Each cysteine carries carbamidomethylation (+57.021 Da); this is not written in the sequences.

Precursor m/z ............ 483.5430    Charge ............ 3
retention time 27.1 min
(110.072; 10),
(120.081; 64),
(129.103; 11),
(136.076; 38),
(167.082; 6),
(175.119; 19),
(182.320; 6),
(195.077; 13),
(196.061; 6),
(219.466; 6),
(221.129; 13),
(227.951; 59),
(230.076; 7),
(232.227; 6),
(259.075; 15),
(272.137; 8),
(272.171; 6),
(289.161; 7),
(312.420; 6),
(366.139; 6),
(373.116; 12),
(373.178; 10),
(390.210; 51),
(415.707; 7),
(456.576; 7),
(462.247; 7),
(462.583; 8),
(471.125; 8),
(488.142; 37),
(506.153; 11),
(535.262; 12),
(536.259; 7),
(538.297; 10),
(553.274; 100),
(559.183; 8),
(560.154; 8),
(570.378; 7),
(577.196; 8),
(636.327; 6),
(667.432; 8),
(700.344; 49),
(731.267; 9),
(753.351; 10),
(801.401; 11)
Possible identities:
1. EM(+15.99)NDAATFYTNR (0.99)
Precursor error: +2.3 ppm
Share of listed intensity explained: 66%
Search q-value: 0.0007
Interpreted peaks:
ion	m/z
y1	175.119
y2	289.161
y3	390.210
y4	553.274
y5	700.344
y6	801.401
b4	506.153
b5	577.196
y2-NH3	272.137
y3-NH3	373.178
y4-H2O	535.262
b2-H2O	259.075
b3-H2O	373.116
b4-H2O	488.142
b5-H2O	559.183
b7-H2O	731.267
ND internal	230.076
imm F	120.081
imm Y	136.076

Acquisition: The study's record names Mus musculus and Heterocephalus glaber. Sample conditions: extract: in-gel tryptic digest. Digestion of the proteins employed trypsin. The mass spectrometer used was Orbitrap Exploris 480, with HCD as the fragmentation method.